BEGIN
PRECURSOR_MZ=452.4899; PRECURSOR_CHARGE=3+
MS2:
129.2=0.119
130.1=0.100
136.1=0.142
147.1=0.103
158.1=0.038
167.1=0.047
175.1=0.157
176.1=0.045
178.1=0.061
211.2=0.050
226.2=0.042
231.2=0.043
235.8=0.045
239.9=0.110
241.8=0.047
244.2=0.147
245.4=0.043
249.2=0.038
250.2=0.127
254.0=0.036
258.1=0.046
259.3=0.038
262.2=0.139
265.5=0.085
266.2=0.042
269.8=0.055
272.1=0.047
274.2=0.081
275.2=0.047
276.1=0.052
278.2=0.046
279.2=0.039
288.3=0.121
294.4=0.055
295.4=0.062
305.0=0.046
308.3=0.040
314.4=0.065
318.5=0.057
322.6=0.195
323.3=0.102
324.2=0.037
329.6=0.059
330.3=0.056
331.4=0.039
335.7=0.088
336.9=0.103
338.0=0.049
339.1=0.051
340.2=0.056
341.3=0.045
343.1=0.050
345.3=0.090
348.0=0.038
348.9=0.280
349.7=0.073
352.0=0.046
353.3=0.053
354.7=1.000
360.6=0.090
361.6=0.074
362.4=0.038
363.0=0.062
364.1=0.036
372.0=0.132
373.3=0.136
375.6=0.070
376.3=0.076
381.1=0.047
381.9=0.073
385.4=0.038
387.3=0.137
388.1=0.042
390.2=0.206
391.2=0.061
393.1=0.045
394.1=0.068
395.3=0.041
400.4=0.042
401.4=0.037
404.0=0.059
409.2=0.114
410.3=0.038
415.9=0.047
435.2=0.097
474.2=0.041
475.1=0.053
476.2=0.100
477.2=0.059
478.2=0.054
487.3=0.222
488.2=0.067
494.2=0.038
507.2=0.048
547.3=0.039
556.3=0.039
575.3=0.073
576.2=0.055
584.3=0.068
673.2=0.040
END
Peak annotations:
- 175.1: y1
- 262.2: y2
- 390.2: y3
- 487.3: y4
- 435.2: b7++
- 373.3: y3-NH3
- 340.2: b4-H3PO4
- 244.2: y4++ or y2-H2O
- 391.2: y3 iso1
- 488.2: y4 iso1
Sequence: GGS[Phospho]RS[Phospho]PS[Phospho]PQSR (99%)
PTMs: phosphorylation on S3, phosphorylation on S5 and phosphorylation on S7
Backbone bonds with an ion: 4 of 10
Organism: Mus musculus
Neutral mass: 1354.448 Da

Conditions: The sample was taken from Mus musculus. Data were collected on Orbitrap Fusion Lumos. Low-resolution MS/MS; allow 0.5 m/z on fragment masses.